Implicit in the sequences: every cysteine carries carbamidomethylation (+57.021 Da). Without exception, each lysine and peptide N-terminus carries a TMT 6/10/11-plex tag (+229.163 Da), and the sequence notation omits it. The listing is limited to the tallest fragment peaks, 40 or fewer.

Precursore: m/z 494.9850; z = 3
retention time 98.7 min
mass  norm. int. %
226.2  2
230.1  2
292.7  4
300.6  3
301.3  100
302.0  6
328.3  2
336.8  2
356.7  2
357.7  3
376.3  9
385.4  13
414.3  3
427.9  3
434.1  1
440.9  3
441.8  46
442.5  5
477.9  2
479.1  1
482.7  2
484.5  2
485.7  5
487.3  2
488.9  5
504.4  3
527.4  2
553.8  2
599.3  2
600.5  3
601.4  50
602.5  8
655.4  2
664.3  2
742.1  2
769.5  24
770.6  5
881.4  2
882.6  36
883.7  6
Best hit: LALQGGLPQK (99%)
Mods: only the fixed ones
Elemental formula: C62[13C]8H121N15[15N]2O17
Calculated mass: 1481.9335 Da
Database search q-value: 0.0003
Protein: 3'-5' exonuclease domain-containing protein (PAPYR_2681, A0ABQ8UNW7)
Organism: Paratrimastix pyriformis
Precursor neutral mass: 1481.933 Da
Order taken from the database: L1-A2
Annotation:
- 376.3: y1
- 504.4: y2
- 601.4: y3
- 301.3: y3(2+)
- 414.3: b2
- 527.4: b3
- 655.4: b4
- 356.7: b5(2+)
- 769.5: b6
- 385.4: b6(2+)
- 882.6: b7
- 441.8: b7(2+)
- 602.5: y3 M+1
- 770.6: b6 M+1
- 883.7: b7 M+1

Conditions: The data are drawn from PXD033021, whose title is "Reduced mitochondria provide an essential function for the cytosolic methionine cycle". The sample is from Paratrimastix pyriformis. Conditions of this sample: material: cells; tmt channels: differential centrifugation subcellular fractions (LOPIT). Peptides were generated by digestion with trypsin. Measured on Orbitrap Fusion (CID). Fragment m/z values are accurate only to about 0.5.